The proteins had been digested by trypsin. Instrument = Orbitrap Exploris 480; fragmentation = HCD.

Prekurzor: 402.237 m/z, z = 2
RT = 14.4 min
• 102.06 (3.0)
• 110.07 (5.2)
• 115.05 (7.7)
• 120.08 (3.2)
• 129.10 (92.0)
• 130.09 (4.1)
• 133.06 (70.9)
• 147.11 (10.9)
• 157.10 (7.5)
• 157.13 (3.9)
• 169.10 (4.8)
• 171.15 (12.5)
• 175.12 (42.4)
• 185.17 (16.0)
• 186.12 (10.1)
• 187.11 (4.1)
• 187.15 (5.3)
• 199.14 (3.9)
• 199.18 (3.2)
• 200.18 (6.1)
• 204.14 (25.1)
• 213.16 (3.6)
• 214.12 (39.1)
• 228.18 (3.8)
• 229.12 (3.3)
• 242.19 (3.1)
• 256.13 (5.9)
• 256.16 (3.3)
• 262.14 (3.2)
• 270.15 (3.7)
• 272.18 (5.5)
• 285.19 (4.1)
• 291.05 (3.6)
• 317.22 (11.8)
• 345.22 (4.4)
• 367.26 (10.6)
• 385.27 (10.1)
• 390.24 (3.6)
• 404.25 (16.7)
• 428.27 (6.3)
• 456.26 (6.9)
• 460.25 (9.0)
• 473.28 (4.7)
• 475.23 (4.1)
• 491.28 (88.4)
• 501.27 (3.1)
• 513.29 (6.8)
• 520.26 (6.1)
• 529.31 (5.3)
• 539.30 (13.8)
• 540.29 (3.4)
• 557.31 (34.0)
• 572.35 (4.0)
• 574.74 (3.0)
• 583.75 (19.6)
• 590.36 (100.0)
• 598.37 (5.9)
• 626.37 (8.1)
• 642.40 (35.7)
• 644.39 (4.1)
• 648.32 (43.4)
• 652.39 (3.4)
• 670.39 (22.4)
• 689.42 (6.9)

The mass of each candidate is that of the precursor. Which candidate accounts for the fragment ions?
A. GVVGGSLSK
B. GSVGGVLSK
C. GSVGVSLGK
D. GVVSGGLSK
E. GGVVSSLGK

The answer is E. Per candidate, the matched b and y ions number 4 for A, 1 for B, 4 for C, 4 for D and 9 for E.

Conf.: confident, 99%
Explained peaks: 147.11 = y1; 204.14 = y2; 317.22 = y3; 404.25 = y4; 491.28 = y5; 590.36 = y6; 689.42 = y7; 115.05 = b2; 214.12 = b3; 129.10 = y1-18; 130.09 = y1-17; 187.11 = y2-17; 473.28 = y5-18; 572.35 = y6-18; 186.12 = a3